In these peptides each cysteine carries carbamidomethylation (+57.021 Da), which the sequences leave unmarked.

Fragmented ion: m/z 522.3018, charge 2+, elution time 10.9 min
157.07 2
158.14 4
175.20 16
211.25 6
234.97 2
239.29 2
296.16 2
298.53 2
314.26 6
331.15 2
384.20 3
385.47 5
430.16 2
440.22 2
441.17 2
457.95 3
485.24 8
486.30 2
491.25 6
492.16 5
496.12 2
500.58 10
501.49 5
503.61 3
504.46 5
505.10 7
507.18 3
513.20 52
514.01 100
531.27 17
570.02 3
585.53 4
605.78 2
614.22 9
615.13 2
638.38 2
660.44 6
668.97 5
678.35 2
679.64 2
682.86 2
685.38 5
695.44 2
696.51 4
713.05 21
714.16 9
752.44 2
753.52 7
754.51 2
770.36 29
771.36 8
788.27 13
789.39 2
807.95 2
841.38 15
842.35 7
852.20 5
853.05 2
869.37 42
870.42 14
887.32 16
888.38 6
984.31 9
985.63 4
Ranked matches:
1) RVQETVGVR (confident, 99%)
Elemental formula: C43H78N16O14 | Explained intensity: 60% | Bonds covered: 8 of 8 | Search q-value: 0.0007 | Protein match: Adenylosuccinate synthetase (purA, A0A2T5IIK2)
Fragment assignments: {"514.01": "precursor-NH3++", "869.37": "b8", "770.36": "b7", "713.05": "b6", "531.27": "y5", "887.32": "y8", "175.20": "y1", "841.38": "a8", "870.42": "b8 isotope", "788.27": "y7", "614.22": "b5", "714.16": "b6 isotope", "485.24": "a4", "888.38": "y8 isotope", "384.20": "b3", "789.39": "y7 isotope", "331.15": "y3", "496.12": "b4-NH3", "430.16": "y4", "157.07": "y1-H2O", "615.13": "b5 isotope"}

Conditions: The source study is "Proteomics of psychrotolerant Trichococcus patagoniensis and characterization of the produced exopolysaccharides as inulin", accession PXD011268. Sample from Trichococcus patagoniensis. Sample conditions: strain: DSM 18806T; material: cells; treatment: growth at 30 °C; extract: French press lysate, in-gel tryptic digest; fraction: gel slice b. The peptides come from proteins digested with trypsin. Instrument: LTQ Orbitrap, CID. Fragment tolerance: 0.5 m/z.